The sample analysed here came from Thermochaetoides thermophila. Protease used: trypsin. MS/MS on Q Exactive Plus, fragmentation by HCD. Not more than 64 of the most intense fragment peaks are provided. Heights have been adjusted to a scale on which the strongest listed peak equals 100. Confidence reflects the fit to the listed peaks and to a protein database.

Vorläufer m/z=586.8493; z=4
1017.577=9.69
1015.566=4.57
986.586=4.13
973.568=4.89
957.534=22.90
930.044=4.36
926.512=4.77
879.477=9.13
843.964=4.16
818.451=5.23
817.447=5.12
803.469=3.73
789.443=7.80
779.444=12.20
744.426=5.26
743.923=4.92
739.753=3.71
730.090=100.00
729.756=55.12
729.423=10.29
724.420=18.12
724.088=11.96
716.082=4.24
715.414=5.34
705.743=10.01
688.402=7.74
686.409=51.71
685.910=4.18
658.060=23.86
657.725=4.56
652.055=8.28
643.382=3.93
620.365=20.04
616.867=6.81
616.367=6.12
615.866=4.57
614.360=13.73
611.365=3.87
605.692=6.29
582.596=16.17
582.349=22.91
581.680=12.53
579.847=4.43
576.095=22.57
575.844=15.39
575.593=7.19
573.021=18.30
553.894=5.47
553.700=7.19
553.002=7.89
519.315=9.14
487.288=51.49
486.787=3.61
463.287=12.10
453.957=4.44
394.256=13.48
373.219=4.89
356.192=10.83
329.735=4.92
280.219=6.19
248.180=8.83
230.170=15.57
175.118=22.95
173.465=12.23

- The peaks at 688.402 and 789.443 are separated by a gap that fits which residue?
  The residue matching the gap of 101.041 is threonine (T), residue mass 101.048.

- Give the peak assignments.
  {"y1 +R": 175.118, "y3 +PT": 373.219, "y6 +TTL": 688.402, "y7 +T": 789.443, "y9 +PA": 957.534, "y11++ +GK[TMT6plex]": 686.409, "y12++ +N[Deamidated]": 743.923, "y13++ +A": 779.444, "y14++ +E": 843.964, "y15++ +A": 879.477, "b2++ +[TMT6plex]-K[TMT6plex]A": 329.735, "b3++ +E": 394.256, "b5 +AN[Deamidated]": 973.568, "b5++": 487.288, "b7+++ +GK[TMT6plex]": 463.287, "b9+++ +PA": 519.315, "b10+++ +T": 553.002, "b12++ +TT": 930.044, "b12+++": 620.365, "b13++ +L": 986.586, "b13+++": 658.060, "b15+++ +PT": 724.088, "y3-NH3": 356.192, "b7-NH3++": 685.910, "precursor-H2O++++": 582.349, "precursor-NH3++++": 582.596, "intact tag": 230.170, "b15+++ isotope": 724.420, "y12++ isotope": 744.426}

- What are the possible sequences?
  [TMT6plex]-K[TMT6plex]AEAN[Deamidated]GK[TMT6plex]PATTTLPTR, probability 99%

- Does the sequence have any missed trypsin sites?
  Yes; the enzyme missed 1, after K1.

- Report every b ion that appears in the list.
  b2, b3, b5, b7, b9, b10, b12, b13 and b15.

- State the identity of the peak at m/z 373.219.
  m/z 373.219 is labelled y3, which refers to the last 3 residues (PTR), charge 1+.

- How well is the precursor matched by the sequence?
  The calculated m/z is 586.8505, so the error is -2.1 ppm.